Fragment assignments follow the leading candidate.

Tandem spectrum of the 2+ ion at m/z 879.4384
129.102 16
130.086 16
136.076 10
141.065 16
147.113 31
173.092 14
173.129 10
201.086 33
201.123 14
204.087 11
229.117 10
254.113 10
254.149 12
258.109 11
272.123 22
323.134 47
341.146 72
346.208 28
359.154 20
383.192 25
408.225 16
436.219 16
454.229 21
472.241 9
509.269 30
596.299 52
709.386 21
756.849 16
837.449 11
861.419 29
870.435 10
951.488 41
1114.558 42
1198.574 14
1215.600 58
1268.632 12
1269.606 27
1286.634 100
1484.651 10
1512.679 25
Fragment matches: 147.113 is y1 +K, 346.208 is y3 +AQ, 509.269 is y4 +Y, 596.299 is y5 +S, 709.386 is y6 +L, 837.449 is y7 +Q, 951.488 is y8 +N, 1114.558 is y9 +Y, 1215.600 is y10 +T, 1286.634 is y11 +A, 201.086 is b2 +EA, 272.123 is b3 +A, 359.154 is b4 +S, 472.241 is b5 +I, 129.102 is y1-H2O, 130.086 is y1-NH3, 1198.574 is y10-NH3, 1268.632 is y11-H2O, 1269.606 is y11-NH3, 254.113 is b3-H2O, 341.146 is b4-H2O, 454.229 is b5-H2O, 173.092 is a2, 870.435 is precursor-H2O^2, 173.129 is internal SI-CO, 201.123 is internal SI, 136.076 is Y immonium
Peptide call: EAASIATYNQLSYAQK [almost certain]
Formula: C77H120N20O27
Share of listed intensity explained: 75%
Protein: Stabilin-2 (Stab2, Q8R4U0)
Residues: 2231-2246
Species: Mus musculus
Observed mass: 1756.862 Da
Residues the ladder does not order: E1-A2, A14-Q15

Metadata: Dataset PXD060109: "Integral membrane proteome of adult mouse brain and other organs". Derived from Mus musculus. Sample details: genotype: wild type; material: spleen; extract: integral membrane fraction (carbonate-extracted); time: adult. Digested with trypsin.